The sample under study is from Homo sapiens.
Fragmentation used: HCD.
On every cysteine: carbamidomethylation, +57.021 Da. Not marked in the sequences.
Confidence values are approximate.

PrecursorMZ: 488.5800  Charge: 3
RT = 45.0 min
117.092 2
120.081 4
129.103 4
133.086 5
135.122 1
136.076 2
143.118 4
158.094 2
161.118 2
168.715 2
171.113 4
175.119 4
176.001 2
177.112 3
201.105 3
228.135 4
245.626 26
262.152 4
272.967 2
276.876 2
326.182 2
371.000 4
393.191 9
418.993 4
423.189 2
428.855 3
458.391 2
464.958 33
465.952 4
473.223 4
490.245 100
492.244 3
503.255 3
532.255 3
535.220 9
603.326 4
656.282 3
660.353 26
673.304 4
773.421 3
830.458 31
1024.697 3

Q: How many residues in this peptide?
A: 14 residues.

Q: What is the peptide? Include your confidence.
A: MSTNTVGLGLPMSR
Reliability: 90%
Not ruled out: nothing close

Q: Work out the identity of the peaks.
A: internal GL-28 (143.118) | y1-17 (158.094) | internal GL (171.113) | y1 (175.119) | internal GLG (228.135) | y4^2+ (245.626) | y2 (262.152) | y3 (393.191) | y4-17 (473.223) | y4 (490.245) | b5 (535.220) | y5 (603.326) | y6 (660.353) | b7-18 (673.304) | y7 (773.421) | y8 (830.458)

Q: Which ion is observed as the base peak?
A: Identity of m/z 490.245: y4 - the last 4 residues (PMSR), charge 1+.

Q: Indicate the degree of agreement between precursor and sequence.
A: Using the theoretical m/z of 488.5830, one obtains an error of -6.2 ppm.

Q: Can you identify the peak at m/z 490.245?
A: That's y4 at m/z 490.245, in other words the last 4 residues (PMSR), charge 1+.

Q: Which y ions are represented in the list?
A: y1, y2, y3, y4, y5, y6, y7 and y8.